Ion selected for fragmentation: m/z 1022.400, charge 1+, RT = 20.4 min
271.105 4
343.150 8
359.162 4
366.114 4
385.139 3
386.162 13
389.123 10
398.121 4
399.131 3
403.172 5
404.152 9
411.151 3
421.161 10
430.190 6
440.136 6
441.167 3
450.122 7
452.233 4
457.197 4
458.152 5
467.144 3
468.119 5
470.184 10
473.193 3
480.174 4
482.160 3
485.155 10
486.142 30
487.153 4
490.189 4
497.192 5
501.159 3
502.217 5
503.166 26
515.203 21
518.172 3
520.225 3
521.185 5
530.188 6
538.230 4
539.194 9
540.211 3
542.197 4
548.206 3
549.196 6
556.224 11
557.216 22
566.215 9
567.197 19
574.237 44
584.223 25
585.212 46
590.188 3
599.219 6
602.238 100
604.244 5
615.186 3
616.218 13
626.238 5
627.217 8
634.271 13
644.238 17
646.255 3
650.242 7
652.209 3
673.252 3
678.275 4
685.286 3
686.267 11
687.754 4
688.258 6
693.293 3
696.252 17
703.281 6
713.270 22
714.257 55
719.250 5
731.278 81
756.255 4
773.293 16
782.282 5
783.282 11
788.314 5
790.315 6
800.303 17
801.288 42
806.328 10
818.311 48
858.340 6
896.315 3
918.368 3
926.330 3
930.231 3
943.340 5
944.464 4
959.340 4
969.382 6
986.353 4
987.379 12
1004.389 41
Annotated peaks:
y3+ +ESW	421.161
y4+ +V	520.225
y5+ +N	634.271
y7+ +GD	806.328
b4+	389.123
b5+ +N	503.166
b6+ +V	602.238
b7+ +E	731.278
b8+ +S	818.311
y4-H2O+	502.217
y7-H2O+	788.314
y8-NH3+	918.368
b5-H2O+	485.155
b5-NH3+	486.142
b6-H2O+	584.223
b6-NH3+	585.212
b7-H2O+	713.270
b7-NH3+	714.257
b8-H2O+	800.303
b8-NH3+	801.288
a6+	574.237
a7+	703.281
a8+	790.315
p-H2O+	1004.389
int GDNV	386.162
int NVES	430.190
b5-NH3+ isotope	487.153
Top hit: SEGDNVESW
ID confidence: confident
Other possibilities: -
PTMs: none
Bonds covered: 6 of 8
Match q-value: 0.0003
Measured neutral mass: 1021.393 Da
Order not fixed by the main ion series: S1-E2, G3-D4

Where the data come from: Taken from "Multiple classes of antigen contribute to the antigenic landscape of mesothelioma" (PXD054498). Sample organism: Homo sapiens. The peptides were measured without protease digestion. The spectra were recorded on Bruker Daltonics timsTOF series.